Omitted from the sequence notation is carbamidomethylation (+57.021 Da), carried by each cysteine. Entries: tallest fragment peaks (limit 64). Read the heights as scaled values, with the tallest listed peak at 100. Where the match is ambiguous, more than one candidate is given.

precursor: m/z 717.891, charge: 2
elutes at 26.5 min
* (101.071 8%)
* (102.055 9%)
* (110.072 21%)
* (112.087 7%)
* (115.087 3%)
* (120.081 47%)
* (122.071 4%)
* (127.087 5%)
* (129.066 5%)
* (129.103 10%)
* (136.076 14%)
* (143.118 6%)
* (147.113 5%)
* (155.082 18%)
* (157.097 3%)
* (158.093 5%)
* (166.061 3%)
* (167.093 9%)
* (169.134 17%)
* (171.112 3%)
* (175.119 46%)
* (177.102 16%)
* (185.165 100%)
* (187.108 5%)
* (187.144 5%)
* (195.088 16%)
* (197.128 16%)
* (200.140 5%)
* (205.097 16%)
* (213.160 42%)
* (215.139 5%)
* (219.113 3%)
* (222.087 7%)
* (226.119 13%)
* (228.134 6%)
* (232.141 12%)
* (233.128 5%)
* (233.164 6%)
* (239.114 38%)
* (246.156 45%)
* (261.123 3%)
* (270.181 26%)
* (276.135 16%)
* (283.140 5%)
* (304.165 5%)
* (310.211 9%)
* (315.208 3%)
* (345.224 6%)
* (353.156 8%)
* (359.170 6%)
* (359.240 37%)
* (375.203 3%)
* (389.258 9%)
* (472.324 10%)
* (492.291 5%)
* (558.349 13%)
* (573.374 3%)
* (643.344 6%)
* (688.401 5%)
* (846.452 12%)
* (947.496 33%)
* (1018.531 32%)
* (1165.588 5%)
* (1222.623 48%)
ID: LVGFATEPQFLGR (very strong, 99%)
PTMs: none | Formula: C67H103N17O18 | Monoisotopic mass: 1433.7667 Da | Intensity explained: 58% | Source protein: Talin rod domain-containing protein 1 (TLNRD1, Q9H1K6) | Measured neutral mass: 1433.767 Da | Peptide ends: one end was not made by the enzyme | Stretches of unproven order: L1-V2, E7-Q9
Explained peaks:
| m/z | ion |
|---|---|
| 101.071 | imm Q |
| 102.055 | imm E |
| 112.087 | imm R-NH3 |
| 120.081 | imm F |
| 129.103 | int VG-CO |
| 143.118 | int LG-CO |
| 157.097 | int VG |
| 158.093 | y1-NH3 |
| 171.112 | int LG |
| 175.119 | y1 |
| 177.102 | int GF-CO |
| 185.165 | a2 |
| 205.097 | int GF |
| 213.160 | b2 |
| 219.113 | int FA |
| 226.119 | int PQ |
| 232.141 | y2 |
| 270.181 | b3 |
| 276.135 | int QF |
| 304.165 | int VGF |
| 345.224 | y3 |
| 375.203 | int VGFA |
| 492.291 | y4 |
| 846.452 | y7 |
| 947.496 | y8 |
| 1018.531 | y9 |
| 1222.623 | y11 |

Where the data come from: The sample originates from Homo sapiens. Protein digestion was performed with trypsin. Spectra were recorded on Orbitrap Fusion Lumos using HCD fragmentation.